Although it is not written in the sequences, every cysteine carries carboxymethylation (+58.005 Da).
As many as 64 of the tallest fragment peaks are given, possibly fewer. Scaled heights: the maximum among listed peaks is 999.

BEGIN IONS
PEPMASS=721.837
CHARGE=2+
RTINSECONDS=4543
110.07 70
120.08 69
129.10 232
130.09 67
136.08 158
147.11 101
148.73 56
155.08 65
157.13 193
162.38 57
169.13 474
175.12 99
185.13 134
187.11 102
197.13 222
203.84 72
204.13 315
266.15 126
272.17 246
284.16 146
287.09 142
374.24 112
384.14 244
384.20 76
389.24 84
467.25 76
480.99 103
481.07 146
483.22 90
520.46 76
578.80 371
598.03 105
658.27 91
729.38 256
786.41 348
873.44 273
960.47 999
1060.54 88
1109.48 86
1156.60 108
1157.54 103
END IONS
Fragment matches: 147.11 y1, 204.13 y2, 374.24 y4, 729.38 y7, 786.41 y8, 873.44 y9, 960.47 y10, 1156.60 y12, 578.80 y12²⁺, 287.09 b2, 384.14 b3, 483.22 b4, 129.10 y1-H2O, 130.09 y1-NH3, 187.11 y2-NH3, 155.08 int. GP, 169.13 int. PV-CO, 197.13 int. PV, 266.15 int. PVS-H2O, 284.16 int. PVS
Candidate: (fo)-EEPVSSGPEEAVGK 90%
Modifications: formylation on the N-terminus; Formula: C60H95N15O26; Explained intensity: 69%; Bond coverage: 9 of 13; Precursor neutral mass: 1441.659 Da; Order taken from the database: E1-E2, P8-E10, A11-V12

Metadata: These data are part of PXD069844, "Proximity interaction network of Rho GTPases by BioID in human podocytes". Species of origin: Homo sapiens. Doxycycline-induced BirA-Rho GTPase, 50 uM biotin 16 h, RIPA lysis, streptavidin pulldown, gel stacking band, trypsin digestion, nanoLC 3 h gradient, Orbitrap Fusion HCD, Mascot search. Recorded for this sample: material: immortalized podocytes, streptavidin pulldown; treatment: BioID bait Cdc42; genotype: wild type. Digestion protease: trypsin. Run on Orbitrap Fusion.